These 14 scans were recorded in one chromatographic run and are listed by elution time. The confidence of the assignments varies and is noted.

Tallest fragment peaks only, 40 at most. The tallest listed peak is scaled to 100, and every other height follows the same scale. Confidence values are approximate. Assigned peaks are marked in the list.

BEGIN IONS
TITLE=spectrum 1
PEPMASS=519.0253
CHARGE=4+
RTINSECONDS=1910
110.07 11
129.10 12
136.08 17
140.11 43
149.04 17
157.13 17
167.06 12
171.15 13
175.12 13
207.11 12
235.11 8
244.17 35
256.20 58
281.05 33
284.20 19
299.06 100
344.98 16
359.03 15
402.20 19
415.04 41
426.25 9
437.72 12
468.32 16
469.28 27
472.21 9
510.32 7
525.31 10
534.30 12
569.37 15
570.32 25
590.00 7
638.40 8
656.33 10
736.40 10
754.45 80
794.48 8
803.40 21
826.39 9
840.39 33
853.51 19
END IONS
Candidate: unassigned

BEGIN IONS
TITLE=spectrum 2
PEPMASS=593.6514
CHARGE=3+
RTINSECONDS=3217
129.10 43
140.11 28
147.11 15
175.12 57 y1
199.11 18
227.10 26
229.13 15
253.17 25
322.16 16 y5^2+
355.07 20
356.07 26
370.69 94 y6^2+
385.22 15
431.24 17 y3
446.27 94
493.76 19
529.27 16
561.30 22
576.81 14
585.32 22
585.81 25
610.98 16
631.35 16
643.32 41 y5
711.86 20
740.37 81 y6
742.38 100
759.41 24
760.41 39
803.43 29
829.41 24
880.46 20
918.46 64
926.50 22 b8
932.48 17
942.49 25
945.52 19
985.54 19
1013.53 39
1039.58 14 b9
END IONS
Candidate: AKIQDK(prop)EGIPPDQQR
Confidence in the match: 30%
Other possibilities: AK(prop)IQDKEGIPPDQQR [5%]
The fragments leave the site open.

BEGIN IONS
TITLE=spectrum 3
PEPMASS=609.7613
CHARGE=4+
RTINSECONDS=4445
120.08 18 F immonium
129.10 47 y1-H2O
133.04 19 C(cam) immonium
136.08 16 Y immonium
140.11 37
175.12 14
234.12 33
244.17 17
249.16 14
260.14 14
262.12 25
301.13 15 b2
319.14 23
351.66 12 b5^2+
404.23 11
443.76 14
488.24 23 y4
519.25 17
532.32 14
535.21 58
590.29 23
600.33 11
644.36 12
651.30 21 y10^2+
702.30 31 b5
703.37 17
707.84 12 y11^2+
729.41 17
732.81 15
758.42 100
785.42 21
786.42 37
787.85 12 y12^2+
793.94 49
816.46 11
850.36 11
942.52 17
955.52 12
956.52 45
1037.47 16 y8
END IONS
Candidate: HYC(cam)GK(prop)C(cam)C(cam)LTYC(cam)FNKPEDK
Confidence in the match: 40%

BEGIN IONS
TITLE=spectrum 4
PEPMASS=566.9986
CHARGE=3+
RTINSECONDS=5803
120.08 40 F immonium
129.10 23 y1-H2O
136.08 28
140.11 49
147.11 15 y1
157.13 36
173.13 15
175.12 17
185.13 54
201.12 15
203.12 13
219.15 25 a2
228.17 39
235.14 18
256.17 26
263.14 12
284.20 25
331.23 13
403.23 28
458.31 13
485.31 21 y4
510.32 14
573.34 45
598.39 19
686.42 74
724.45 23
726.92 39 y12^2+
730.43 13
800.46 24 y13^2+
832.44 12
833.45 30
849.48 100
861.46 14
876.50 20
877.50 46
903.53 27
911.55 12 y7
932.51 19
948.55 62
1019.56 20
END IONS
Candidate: VFGNEIKLEK(prop)PK(prop)GK
Confidence in the match: 35%

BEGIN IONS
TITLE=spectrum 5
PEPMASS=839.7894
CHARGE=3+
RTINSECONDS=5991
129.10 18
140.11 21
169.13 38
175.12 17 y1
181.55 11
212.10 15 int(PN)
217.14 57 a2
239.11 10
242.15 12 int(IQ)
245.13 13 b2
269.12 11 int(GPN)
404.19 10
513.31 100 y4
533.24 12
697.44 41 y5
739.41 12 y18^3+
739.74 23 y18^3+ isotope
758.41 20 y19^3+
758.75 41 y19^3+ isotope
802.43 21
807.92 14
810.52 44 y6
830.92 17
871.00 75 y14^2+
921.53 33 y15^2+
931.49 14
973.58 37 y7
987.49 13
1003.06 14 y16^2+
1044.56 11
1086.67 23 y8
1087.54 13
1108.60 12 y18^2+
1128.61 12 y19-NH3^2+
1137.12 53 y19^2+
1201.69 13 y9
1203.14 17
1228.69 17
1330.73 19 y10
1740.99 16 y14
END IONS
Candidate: IMGPNYTPGKKEDLYLK(prop)PIQR
Confidence in the match: 90%
Theoretical neutral mass: 2516.3461 Da
Error: +0.1 ppm
Intensity explained: 74%
Order taken from the database: I1-M2, P4-N5, P8-K11, P18-Q20

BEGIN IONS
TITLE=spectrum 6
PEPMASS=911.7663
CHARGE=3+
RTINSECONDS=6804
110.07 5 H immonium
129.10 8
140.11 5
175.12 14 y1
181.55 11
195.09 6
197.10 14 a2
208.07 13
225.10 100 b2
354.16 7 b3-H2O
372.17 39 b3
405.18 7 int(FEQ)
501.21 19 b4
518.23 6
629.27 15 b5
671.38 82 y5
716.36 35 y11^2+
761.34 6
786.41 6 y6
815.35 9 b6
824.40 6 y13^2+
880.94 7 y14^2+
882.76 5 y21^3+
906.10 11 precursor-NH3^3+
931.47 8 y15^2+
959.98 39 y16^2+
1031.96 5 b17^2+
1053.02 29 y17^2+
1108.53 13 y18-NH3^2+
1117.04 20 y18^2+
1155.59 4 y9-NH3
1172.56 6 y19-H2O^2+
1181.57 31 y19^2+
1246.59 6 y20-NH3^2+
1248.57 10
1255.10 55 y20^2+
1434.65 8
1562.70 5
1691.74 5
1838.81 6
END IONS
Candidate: SHFEQWGTLTDC(cam)VVMRDPNTK(prop)R
Confidence in the match: 90%
Theoretical neutral mass: 2732.2799 Da
Error: -1.0 ppm
Intensity explained: 87%
Order taken from the database: T10-D11, C12-R16, P18-K21

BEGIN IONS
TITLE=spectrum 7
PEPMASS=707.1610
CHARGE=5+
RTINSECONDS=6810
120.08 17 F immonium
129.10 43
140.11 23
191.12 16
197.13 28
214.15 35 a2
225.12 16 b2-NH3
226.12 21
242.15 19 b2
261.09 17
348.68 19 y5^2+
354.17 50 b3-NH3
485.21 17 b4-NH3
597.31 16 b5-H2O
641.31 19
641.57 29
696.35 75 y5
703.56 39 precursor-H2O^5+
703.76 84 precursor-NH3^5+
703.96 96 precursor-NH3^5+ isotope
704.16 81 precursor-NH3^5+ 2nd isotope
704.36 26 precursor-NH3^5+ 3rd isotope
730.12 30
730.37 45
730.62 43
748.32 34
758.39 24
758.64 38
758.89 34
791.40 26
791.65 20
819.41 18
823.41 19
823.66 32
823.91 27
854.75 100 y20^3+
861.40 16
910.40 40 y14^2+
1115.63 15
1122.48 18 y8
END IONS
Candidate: QLEMILNKPGLK(prop)YKPVC(cam)NQVEC(cam)HPYFNR
Confidence in the match: 15%
Other possibilities: QLEMILNK(prop)PGLKYKPVC(cam)NQVEC(cam)HPYFNR [15%]; QLEMILNKPGLKYK(prop)PVC(cam)NQVEC(cam)HPYFNR [10%]
The fragments leave the site open.

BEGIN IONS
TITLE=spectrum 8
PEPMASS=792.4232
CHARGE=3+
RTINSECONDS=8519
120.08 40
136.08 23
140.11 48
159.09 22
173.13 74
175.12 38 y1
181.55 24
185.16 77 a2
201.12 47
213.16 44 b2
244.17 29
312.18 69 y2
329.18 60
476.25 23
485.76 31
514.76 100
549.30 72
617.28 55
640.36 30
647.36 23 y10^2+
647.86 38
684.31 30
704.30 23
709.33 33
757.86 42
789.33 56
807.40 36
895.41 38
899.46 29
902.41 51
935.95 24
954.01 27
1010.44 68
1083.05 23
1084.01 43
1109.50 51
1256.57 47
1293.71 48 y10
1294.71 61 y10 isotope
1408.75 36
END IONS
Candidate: VLEEANQAINPK(cam)LMQLVDHR
Confidence in the match: 20%
Other possibilities: VLEEANQAINPKLM(cam)QLVDHR [15%]
The fragments leave the site open.

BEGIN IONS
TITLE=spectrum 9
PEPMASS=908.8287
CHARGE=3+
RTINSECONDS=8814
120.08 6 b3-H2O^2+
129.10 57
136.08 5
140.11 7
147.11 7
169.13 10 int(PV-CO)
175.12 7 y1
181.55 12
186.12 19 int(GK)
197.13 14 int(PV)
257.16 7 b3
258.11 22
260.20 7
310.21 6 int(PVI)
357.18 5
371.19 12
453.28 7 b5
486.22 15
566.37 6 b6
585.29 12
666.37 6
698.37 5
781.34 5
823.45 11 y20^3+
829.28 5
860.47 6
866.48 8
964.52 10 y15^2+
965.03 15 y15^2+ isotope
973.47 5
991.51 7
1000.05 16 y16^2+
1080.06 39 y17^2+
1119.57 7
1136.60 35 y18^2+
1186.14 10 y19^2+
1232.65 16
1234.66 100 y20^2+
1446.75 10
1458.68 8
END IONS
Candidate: AGKPVIC(cam)ATQMLESMIK(prop)K(prop)PRPTR
Confidence in the match: 30%

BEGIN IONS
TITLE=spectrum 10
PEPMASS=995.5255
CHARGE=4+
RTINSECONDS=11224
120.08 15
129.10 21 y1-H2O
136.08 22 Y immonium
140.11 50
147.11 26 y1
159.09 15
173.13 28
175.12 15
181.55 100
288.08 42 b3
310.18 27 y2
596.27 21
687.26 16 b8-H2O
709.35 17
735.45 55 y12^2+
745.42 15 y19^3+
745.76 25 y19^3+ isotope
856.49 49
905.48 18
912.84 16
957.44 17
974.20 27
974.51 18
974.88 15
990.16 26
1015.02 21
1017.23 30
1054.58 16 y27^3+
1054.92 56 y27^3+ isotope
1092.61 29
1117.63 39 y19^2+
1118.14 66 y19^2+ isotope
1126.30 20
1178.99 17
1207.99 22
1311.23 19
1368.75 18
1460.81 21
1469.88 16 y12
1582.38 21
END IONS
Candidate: DGN(deam)ASGTTLLEALDC(cam)ILPPTRPTDKPLRLPLQDVYK
Confidence in the match: 35%

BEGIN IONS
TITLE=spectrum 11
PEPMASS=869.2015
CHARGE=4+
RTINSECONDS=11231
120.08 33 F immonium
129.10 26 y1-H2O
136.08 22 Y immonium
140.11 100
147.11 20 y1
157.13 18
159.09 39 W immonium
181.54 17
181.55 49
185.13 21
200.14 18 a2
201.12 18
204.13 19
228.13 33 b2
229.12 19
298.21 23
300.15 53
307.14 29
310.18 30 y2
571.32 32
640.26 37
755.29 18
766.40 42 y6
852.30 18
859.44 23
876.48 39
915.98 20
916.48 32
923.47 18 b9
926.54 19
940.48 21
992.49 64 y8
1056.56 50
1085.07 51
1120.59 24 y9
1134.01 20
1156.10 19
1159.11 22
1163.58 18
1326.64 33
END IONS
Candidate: NIIHGSDSVK(prop)SAEK(prop)EISLWFKPEELVDYK
Confidence in the match: 25%

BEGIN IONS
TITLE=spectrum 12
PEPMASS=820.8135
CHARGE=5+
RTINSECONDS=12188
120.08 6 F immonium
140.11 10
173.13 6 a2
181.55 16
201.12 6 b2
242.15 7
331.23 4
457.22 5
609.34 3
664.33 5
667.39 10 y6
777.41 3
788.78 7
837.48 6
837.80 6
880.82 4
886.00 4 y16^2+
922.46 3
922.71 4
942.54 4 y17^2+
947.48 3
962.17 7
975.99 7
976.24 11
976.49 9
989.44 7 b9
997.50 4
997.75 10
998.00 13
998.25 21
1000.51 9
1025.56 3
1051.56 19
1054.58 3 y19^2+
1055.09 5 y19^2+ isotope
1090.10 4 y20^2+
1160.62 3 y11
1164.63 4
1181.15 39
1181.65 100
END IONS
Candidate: LSDVDRDGMLDDEEFALASHLIEAK(prop)LEGHGLPANLPR
Confidence in the match: 35%

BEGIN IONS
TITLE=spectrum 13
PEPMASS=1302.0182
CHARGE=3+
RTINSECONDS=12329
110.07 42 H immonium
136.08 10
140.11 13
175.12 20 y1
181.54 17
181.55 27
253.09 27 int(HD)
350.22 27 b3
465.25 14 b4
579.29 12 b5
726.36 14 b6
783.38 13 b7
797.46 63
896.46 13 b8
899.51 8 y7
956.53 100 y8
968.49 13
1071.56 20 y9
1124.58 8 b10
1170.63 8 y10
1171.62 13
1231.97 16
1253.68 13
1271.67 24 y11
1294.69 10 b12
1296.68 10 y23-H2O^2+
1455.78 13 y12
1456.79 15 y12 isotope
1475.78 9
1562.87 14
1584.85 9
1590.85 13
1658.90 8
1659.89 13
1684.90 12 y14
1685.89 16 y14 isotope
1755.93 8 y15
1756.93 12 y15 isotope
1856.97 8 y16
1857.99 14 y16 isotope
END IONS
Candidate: VIHDNFGIVEGLMTTVHAITATQK(prop)TVDGPSGK(prop)LWR
Confidence in the match: 90%
Theoretical neutral mass: 3903.0353 Da
Error: -0.6 ppm
Intensity explained: 65%
Order taken from the database: V1-H3, V9-E10, G11-L12, M13-I19, T22-Q23, P29-W34

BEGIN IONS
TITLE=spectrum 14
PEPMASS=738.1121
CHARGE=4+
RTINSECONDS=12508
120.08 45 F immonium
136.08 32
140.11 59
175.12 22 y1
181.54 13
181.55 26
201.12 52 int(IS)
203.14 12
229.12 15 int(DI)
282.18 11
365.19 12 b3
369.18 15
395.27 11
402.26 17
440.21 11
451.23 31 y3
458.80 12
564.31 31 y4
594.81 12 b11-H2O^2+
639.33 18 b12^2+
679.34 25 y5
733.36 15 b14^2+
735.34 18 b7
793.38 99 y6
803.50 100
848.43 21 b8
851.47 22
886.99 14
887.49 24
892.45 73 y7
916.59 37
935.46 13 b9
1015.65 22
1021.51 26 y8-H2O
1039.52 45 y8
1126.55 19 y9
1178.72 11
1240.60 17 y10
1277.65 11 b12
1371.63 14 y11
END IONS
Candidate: QVHPDTGISSK(prop)AMGIMNSFVNDIFER
Confidence in the match: 85%
Theoretical neutral mass: 2948.4161 Da
Error: +1.1 ppm
Intensity explained: 59%
Order taken from the database: Q1-H3, P4-G7, S10-A12, M13-G14, F24-E25

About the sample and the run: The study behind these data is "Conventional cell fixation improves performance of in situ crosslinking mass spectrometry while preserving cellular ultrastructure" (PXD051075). Organisms in this study: Escherichia coli and Homo sapiens. The study tests whether pre-fixing cells with 4% formaldehyde, optionally followed by Triton X-100 permeabilization, preserves cell structure and improves in situ protein labeling and crosslinking for crosslinking mass spectrometry. These runs are monovalent NHS-ester labeling experiments in A549 lung carcinoma cells, comparing live cells with formaldehyde-fixed and fixed plus permeabilized cells, to measure the percent of the proteome labeled. Experimental condition: strain: A549; material: cells; treatment: 4% formaldehyde fixation; dose: 1 mM labeling reagent; time: 30 min labeling; medium: Ham's F-12K with 10% FBS. Enzyme: trypsin. These are HCD spectra acquired on Orbitrap Eclipse.